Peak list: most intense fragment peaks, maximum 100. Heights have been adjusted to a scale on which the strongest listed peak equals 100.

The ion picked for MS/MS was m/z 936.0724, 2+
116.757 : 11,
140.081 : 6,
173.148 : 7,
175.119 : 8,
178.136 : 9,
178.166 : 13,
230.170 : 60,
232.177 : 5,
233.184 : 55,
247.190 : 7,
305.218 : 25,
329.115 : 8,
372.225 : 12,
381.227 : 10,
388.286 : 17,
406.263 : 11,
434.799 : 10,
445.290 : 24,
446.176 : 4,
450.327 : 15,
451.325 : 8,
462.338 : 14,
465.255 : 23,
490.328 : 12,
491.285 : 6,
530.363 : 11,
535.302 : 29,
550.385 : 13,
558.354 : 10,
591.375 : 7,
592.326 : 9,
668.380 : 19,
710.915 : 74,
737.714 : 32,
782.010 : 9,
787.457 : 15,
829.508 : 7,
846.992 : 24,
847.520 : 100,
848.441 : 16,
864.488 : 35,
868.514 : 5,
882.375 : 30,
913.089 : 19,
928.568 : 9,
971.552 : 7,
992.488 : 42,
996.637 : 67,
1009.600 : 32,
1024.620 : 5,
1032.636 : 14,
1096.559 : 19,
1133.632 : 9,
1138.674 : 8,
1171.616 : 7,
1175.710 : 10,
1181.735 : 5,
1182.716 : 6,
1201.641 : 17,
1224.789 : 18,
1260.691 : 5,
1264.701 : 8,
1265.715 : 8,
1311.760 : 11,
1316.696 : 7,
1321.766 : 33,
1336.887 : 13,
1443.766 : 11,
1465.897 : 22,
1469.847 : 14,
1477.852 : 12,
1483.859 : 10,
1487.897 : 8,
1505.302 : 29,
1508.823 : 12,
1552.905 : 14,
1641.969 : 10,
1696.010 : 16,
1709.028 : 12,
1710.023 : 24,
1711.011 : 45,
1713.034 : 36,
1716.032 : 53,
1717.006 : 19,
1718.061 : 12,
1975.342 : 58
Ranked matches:
1) (tmtpro)-TEGK(tmtpro)PAEVK(tmtpro) 98%
PTMs: a TMTpro tag on the N-terminus, a TMTpro tag on K4 and a TMTpro tag on K9 | Chemical formula: C65[13C]21H146N14[15N]6O24 | Explained intensity: 24% | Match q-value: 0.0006 | Taxon: Homo sapiens | Measured neutral mass: 1870.130 Da | Order not fixed by the main ion series: P5-E7
Peak annotations:
406.263  b1
451.325  y1
535.302  b2
550.385  y2
592.326  b3
710.915  b8^2
829.508  y5-18
847.520  y5
996.637  a4
1024.620  b4
1175.710  b6-17
1321.766  b7
1465.897  y8

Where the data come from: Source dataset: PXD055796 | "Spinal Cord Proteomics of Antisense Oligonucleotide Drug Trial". Organism: Homo sapiens. Experimental condition: run type: fraction series; material: spinal cord tissue; extract: high-pH reversed-phase peptide fraction; fraction: 86. Protease for the digest: trypsin. Fragment spectra were generated by HCD and measured on Orbitrap Astral.